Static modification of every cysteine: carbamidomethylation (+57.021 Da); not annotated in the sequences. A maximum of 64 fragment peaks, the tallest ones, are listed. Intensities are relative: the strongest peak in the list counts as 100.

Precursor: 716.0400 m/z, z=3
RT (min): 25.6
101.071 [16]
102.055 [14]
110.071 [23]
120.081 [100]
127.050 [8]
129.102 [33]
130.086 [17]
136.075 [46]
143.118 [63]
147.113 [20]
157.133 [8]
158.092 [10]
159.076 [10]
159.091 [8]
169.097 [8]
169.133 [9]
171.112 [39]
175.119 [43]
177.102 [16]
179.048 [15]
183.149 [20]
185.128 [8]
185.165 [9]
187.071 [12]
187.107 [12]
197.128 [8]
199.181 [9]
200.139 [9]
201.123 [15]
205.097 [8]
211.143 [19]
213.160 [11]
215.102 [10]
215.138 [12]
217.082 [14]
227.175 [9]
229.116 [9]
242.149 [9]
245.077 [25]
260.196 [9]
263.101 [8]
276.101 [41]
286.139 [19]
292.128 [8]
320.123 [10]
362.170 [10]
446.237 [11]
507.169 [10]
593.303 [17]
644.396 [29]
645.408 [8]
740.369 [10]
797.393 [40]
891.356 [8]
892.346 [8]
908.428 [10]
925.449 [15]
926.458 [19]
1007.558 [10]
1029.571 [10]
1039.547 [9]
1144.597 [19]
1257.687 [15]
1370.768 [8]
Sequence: VADEFDVLIDFTHPSVTLK
P(correct): 99%
Other possibilities: none
Modified residues: none; Calculated monoisotopic mass: 2145.0994 Da; Precursor mass error: -0.6 ppm; Cleavages seen: 9 of 18; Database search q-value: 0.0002; Measured neutral mass: 2145.098 Da; Residues the ladder does not order: V1-A2, E4-V7, F11-H13, P14-T17
Fragment matches: 147.11 [y1+] | 260.20 [y2+] | 644.40 [y6+] | 1029.57 [y9+] | 1144.60 [y10+] | 1257.69 [y11+] | 1370.77 [y12+] | 171.11 [b2+] | 286.14 [b3+] | 129.10 [y1-H2O+] | 130.09 [y1-NH3+] | 143.12 [a2+] | 362.17 [int(FDV)] | 507.17 [int(DEFD)] | 102.06 [immonium E] | 110.07 [immonium H] | 120.08 [immonium F]

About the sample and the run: Digestion: trypsin. Instrument = Q Exactive HF; fragmentation = HCD.